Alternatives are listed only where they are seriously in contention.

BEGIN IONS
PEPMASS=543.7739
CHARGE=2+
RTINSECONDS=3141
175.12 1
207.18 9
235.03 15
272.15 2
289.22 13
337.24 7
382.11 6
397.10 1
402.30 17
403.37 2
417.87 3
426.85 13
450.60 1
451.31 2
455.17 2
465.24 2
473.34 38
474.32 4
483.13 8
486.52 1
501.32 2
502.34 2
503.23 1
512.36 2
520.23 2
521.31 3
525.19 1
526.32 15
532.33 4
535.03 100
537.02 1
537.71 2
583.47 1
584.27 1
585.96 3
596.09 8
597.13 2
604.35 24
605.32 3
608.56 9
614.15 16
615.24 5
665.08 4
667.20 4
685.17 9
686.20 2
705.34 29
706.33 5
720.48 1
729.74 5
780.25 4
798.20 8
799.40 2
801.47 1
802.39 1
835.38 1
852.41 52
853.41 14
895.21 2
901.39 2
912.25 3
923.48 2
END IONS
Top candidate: YAFTMALNR
ID confidence: firm, 99%
PTMs: none
Formula: C49H75N13O13S
Calculated mass: 1085.5328 Da
Precursor error: +0.4 ppm
Bonds covered: 7 of 8
Protein's organism: Butyrivibrio fibrisolvens
Measured neutral mass: 1085.533 Da
Stretches of unproven order: Y1-A2
Matched peaks: 207.18 -> a2 | 235.03 -> b2 | 272.15 -> y2-NH3 | 289.22 -> y2 | 382.11 -> b3 | 402.30 -> y3 | 403.37 -> y3 isotope | 426.85 -> y7++ | 465.24 -> b4-H2O | 473.34 -> y4 | 474.32 -> y4 isotope | 483.13 -> b4 | 535.03 -> parent-H2O++ | 596.09 -> b5-H2O | 597.13 -> b5-H2O isotope | 604.35 -> y5 | 605.32 -> y5 isotope | 614.15 -> b5 | 615.24 -> b5 isotope | 667.20 -> b6-H2O | 685.17 -> b6 | 686.20 -> b6 isotope | 705.34 -> y6 | 706.33 -> y6 isotope | 780.25 -> b7-H2O | 798.20 -> b7 | 799.40 -> b7 isotope | 852.41 -> y7 | 853.41 -> y7 isotope | 912.25 -> b8

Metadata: The sample: medium: YCFA medium. Cleavage enzyme: trypsin. Peptides were fragmented with CID. Expect fragment mass errors of up to 0.5 m/z.